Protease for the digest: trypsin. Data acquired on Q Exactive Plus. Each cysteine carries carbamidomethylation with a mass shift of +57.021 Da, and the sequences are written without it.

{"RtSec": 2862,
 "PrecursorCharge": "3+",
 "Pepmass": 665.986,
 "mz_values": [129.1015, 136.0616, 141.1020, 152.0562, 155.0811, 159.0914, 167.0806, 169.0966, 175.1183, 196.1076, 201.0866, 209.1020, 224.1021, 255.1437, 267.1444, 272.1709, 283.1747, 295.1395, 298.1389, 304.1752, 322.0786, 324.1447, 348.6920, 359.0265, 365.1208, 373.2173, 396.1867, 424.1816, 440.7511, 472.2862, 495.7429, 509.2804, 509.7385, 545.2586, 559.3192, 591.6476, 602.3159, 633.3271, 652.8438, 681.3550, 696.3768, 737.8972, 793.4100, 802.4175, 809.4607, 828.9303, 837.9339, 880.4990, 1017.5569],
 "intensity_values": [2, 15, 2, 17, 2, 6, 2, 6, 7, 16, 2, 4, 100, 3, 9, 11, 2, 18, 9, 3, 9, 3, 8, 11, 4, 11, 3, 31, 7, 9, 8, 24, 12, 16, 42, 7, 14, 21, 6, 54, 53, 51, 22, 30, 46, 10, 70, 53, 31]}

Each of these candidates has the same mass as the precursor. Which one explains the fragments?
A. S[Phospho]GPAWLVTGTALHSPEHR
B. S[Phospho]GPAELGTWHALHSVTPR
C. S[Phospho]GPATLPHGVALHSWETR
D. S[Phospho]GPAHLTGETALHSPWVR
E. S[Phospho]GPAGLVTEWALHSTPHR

Candidate B, S[Phospho]GPAELGTWHALHSVTPR.

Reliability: almost certain, 99%
Ions assigned:
175.1183: y1
272.1709: y2
373.2173: y3
472.2862: y4
559.3192: y5
696.3768: y6
348.6920: y6++
809.4607: y7
880.4990: y8
440.7511: y8++
1017.5569: y9
509.2804: y9++
602.3159: y10++
652.8438: y11++
681.3550: y12++
737.8972: y13++
802.4175: y14++
837.9339: y15++
322.0786: b3
255.1437: y2-NH3
793.4100: y14-H2O++
828.9303: y15-H2O++
224.1021: b3-H3PO4
295.1395: b4-H3PO4
424.1816: b5-H3PO4
509.7385: b10-H3PO4++
545.2586: b11-H3PO4++
633.3271: precursor-H3PO4+++
141.1020: int. PA-CO
155.0811: int. GP
169.0966: int. PA
201.0866: int. AE
209.1020: int. HA
298.1389: int. PAE
324.1447: int. WH
159.0914: imm W